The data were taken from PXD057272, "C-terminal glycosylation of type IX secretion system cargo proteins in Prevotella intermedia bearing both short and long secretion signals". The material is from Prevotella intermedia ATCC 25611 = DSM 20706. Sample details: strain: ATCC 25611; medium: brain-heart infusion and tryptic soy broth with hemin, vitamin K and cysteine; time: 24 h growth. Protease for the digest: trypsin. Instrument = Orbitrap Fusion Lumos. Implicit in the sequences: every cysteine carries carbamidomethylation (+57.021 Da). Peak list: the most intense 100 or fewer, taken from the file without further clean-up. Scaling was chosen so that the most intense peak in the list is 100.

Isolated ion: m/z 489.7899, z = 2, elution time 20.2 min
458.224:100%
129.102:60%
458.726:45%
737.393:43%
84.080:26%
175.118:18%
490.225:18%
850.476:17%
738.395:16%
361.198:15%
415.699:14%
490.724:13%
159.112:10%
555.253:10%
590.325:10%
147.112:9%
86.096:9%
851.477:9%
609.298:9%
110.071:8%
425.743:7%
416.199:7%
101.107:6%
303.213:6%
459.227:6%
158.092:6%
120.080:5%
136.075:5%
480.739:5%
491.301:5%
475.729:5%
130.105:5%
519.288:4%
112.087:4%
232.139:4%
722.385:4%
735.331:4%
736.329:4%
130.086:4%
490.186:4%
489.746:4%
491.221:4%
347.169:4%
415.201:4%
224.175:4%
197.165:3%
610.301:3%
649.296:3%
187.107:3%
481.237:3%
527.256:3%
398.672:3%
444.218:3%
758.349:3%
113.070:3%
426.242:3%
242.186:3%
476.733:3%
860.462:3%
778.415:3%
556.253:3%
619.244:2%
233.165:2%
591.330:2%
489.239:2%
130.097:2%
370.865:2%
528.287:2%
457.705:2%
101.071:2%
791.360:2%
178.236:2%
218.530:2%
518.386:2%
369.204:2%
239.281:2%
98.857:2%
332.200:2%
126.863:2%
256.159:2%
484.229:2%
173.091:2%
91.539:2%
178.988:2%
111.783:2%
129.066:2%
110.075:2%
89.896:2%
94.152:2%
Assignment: KLFATDRK
Assignment confidence: near certain
Modified residues: none
Calculated mass: 977.5658 Da
Intensity explained: 38%
Bond coverage: 6 of 7
Assigned peaks:
- y1, 147.11
- y2, 303.21
- y4, 519.29
- y5, 590.33
- y6, 737.39
- y6++, 369.20
- y7, 850.48
- y7++, 425.74
- b2, 242.19
- y1-H2O, 129.10
- y1-NH3, 130.09
- b2-H2O, 224.18
- a1, 101.11
- ATDR internal, 444.22
- immonium K-NH3, 84.08
- immonium L/I, 86.10
- immonium R-NH3, 112.09
- immonium F, 120.08
- y1-H2O isotope, 130.11
- y7++ isotope, 426.24
- y5 isotope, 591.33
- y6 isotope, 738.40
- y7 isotope, 851.48